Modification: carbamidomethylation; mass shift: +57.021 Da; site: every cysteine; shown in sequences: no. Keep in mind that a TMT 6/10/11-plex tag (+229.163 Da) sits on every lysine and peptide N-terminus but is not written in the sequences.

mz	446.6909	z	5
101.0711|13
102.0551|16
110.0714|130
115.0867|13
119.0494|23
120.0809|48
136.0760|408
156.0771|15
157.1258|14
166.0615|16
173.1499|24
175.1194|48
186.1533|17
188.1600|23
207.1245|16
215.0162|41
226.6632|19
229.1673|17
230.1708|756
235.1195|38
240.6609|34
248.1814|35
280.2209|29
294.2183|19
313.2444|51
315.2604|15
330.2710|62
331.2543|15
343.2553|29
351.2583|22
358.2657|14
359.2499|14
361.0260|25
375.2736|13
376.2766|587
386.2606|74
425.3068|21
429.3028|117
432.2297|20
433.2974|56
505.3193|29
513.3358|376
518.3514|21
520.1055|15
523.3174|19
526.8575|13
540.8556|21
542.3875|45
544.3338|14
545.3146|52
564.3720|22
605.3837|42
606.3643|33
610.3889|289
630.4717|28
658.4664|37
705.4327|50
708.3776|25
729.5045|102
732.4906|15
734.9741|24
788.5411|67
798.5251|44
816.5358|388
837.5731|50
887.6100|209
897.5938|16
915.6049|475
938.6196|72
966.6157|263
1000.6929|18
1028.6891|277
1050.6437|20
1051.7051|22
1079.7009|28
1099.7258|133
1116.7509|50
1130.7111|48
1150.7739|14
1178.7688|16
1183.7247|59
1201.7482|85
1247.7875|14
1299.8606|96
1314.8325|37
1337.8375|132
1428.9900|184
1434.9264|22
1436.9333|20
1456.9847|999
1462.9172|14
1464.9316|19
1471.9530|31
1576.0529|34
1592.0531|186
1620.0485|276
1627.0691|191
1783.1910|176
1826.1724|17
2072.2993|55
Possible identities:
* KAASVIAKYPHK: 99%
Chemical formula: C93[13C]16H181N21[15N]4O23 | Precursor error: +0.0 ppm | Intensity explained: 71% | Bond coverage: 11 of 11 | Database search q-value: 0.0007 | Protein: DNA polymerase beta (POLB, P06746)
Annotated peaks:
* 110.0714 = imm(H)
* 136.0760 = imm(Y)
* 207.1245 = internal PH-28
* 230.1708 = cleaved tag
* 235.1195 = internal PH
* 294.2183 = b1(2+)
* 358.2657 = y1-18
* 359.2499 = y1-17
* 376.2766 = y1
* 429.3028 = internal AK
* 513.3358 = y2
* 542.3875 = internal IAK
* 610.3889 = y3
* 630.4717 = a2
* 658.4664 = b2
* 729.5045 = b3
* 788.5411 = a4
* 798.5251 = b4-18
* 816.5358 = b4
* 887.6100 = a5
* 897.5938 = b5-18
* 915.6049 = b5
* 1000.6929 = a6
* 1028.6891 = b6
* 1099.7258 = b7
* 1130.7111 = y5
* 1201.7482 = y6
* 1314.8325 = y7
* 1428.9900 = a8
* 1456.9847 = b8
* 1592.0531 = a9
* 1620.0485 = b9

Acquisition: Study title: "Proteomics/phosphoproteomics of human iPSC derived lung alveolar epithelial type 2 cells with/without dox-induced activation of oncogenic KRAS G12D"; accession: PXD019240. Species sampled: Homo sapiens. Conditions of this sample: strain: iPSC line with NKX2-1 GFP and SFTPC tdTomato reporters; material: iPSC-derived alveolar epithelial type 2 cells; genotype: doxycycline-inducible KRAS G12D in AAVS1; extract: whole proteome; tmt mix: doxycycline vs vehicle. The proteins underwent trypsin digestion. MS/MS acquired on Q Exactive HF-X. Peaks come from MaxQuant's processed lists, in which most multiply charged fragments are given as 1+.